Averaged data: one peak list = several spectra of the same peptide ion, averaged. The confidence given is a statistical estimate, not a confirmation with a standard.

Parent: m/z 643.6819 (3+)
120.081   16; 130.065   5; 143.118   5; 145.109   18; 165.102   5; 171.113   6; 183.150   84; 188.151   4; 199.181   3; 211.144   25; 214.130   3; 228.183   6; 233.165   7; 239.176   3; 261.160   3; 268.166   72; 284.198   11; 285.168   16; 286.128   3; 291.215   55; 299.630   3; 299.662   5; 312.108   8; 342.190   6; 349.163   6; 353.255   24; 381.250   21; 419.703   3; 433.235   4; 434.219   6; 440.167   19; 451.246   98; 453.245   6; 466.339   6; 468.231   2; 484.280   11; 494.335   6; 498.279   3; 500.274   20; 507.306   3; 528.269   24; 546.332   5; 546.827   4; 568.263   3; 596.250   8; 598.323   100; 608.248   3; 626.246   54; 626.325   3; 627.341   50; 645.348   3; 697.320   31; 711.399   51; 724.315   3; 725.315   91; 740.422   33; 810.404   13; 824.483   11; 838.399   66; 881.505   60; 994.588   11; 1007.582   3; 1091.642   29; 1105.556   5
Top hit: [iTRAQ4plex]-S[Phospho]AGWVIPIGLLFC[Carbamidomethyl]K[iTRAQ4plex]
Confidence: 99%
Elemental formula: C83[13C]6H142N19[15N]2O22PS | Theoretical neutral mass: 1928.0239 Da | Residues whose order the peaks leave open: A2-G3
Annotated peaks:
291.22,y1
451.25,y2
299.66,y3²⁺
711.40,y4
824.48,y5
881.51,y6
994.59,y7
1091.64,y8
312.11,b1
440.17,b3
626.25,b4
725.32,b5
838.40,b6
1105.56,b9
433.24,y2-H2O
434.22,y2-NH3
285.17,b2-H3PO4
342.19,b3-H3PO4
528.27,b4-H3PO4
627.34,b5-H3PO4
740.42,b6-H3PO4
1007.58,b9-H3PO4
697.32,a5
810.40,a6
143.12,int IG-CO
171.11,int IG
183.15,int IP-CO
211.14,int IP
233.17,int LF-CO
261.16,int LF
268.17,int PIG
284.20,int IGL
381.25,int IPIG
494.34,int PIGLL
120.08,immonium F
145.11,tag ion

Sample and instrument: Sampled organism(s): Mus musculus. The fragments were produced by HCD.